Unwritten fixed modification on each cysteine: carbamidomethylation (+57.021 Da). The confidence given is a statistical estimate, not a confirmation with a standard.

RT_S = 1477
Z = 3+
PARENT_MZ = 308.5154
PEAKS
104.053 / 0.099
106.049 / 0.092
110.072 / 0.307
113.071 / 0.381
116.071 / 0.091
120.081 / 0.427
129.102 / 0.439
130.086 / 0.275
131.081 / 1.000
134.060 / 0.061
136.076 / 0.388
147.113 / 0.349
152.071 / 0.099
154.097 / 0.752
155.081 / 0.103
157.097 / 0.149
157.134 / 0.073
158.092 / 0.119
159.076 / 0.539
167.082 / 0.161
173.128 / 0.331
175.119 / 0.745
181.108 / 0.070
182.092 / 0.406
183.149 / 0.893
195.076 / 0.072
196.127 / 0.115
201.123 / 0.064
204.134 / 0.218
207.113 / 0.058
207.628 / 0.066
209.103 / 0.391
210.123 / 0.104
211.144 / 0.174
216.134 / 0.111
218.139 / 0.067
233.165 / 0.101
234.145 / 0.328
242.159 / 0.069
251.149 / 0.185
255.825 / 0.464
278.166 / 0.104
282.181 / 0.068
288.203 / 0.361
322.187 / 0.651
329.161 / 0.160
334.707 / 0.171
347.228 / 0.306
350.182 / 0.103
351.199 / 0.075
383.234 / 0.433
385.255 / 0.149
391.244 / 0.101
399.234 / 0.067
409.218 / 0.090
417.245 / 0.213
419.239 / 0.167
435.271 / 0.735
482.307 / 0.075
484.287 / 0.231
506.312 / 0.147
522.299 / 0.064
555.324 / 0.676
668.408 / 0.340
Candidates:
1. ASPIAHLSK - almost certain
PTMs: none
Formula: C41H70N12O12
Explained intensity: 48%
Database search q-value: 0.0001
Residues whose order the peaks leave open: A1-S2
Identified fragments: [(131.081, "a2"), (435.271, "internal-IAHL"), (555.324, "y5"), (322.187, "internal-IAH"), (159.076, "b2"), (255.825, "y7+++"), (129.102, "y1-H2O"), (383.234, "y7++"), (147.113, "y1"), (668.408, "y6"), (234.145, "y2"), (110.072, "imm(H)"), (347.228, "y3"), (130.086, "y1-NH3"), (484.287, "y4"), (334.707, "y6++"), (419.239, "internal-PIAH"), (216.134, "y2-H2O"), (278.166, "y5++"), (409.218, "internal-AHLS"), (351.199, "b4-H2O"), (282.181, "internal-PIA")]

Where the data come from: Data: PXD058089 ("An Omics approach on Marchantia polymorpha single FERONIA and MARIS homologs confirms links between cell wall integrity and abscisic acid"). Derived from Marchantia polymorpha. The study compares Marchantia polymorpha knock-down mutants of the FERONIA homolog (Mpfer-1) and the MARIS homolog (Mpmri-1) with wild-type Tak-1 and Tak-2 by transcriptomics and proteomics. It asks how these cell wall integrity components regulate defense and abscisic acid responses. Experimental condition: run type: fraction series; material: thallus with rhizoids; pooled conditions: Tak-1, Tak-2, Mpfer-1, Mpmri-1; extract: strong cation exchange fractionation; fraction: SCX fraction 8. Protein digestion was performed with trypsin. Data were collected with HCD fragmentation on Q Exactive Plus.